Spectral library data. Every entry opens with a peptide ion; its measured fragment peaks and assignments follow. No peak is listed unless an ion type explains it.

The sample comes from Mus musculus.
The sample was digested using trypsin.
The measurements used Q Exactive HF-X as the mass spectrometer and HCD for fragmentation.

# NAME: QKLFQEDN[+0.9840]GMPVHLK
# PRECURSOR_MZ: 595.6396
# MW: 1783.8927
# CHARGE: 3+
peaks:
101.072 (9)(a1+) 102.055 (20)(Imm-E) 104.053 (35)(Imm-M) 110.072 (20)(Imm-H)
120.081 (33)(Imm-F) 129.102 (31)(y1-H2O+) 130.087 (6)(y1-NH3+) 147.113 (14)(y1+)
239.151 (9)(b2-H2O+) 240.134 (15)(b2-NH3+) 251.151 (9)(int. HL) 260.197 (10)(y2+)
297.193 (34)(y5++) 334.188 (11)(int. PVH) 353.218 (8)(b3-NH3+) 370.247 (5)(b3+)
397.256 (23)(y3+) 436.220 (9)(b7-H2O++) 447.274 (10)(int. PVHL) 496.327 (7)(y4+)
500.290 (10)(b4-NH3+) 589.629 (9)(precursor-H2O+++) 593.378 (100)(y5+) 626.290 (7)(y11-NH3++)
628.353 (8)(b5-NH3+) 724.425 (9)(y6+) 781.438 (19)(y7+) 872.417 (6)(b7-NH3+)
896.467 (22)(y8+) 987.439 (34)(b8-NH3+) 1011.493 (15)(y9+) 1044.471 (10)(b9-NH3+)
1140.533 (6)(y10+)
Probability correct: 0.99

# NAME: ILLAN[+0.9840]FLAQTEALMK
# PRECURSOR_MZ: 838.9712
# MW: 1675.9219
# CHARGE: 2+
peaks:
120.081 (38)(Imm-F) 129.102 (22)(y1-H2O+) 147.113 (10)(y1+) 199.181 (65)(a2+)
227.176 (100)(b2+) 278.153 (8)(y2+) 298.211 (12)(int. LLA) 340.260 (32)(b3+)
411.300 (10)(b4+) 447.224 (11)(int. LAN[+0.9840]F) 692.365 (14)(y6+) 803.398 (8)(y7-NH3+)
820.424 (18)(y7+) 891.464 (40)(y8+) 1004.546 (42)(y9+) 1151.605 (13)(y10+)
1266.640 (52)(y11+) 1337.685 (42)(y12+) 1450.767 (23)(y13+)
Probability correct: 0.99

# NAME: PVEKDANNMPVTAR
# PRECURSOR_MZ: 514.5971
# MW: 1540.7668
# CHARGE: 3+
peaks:
104.054 (13)(Imm-M) 169.133 (15)(a2+) 175.119 (6)(y1+) 197.129 (11)(b2+)
272.166 (18)(y5++) 326.172 (4)(b3+) 347.205 (9)(y3+) 426.199 (17)(b8-NH3++)
434.714 (6)(b8++) 446.271 (7)(y4+) 543.326 (100)(y5+) 674.373 (6)(y6+)
754.365 (6)(b7+) 851.392 (5)(b8-NH3+) 868.411 (8)(b8+) 999.447 (3)(b9+)
Probability correct: 0.99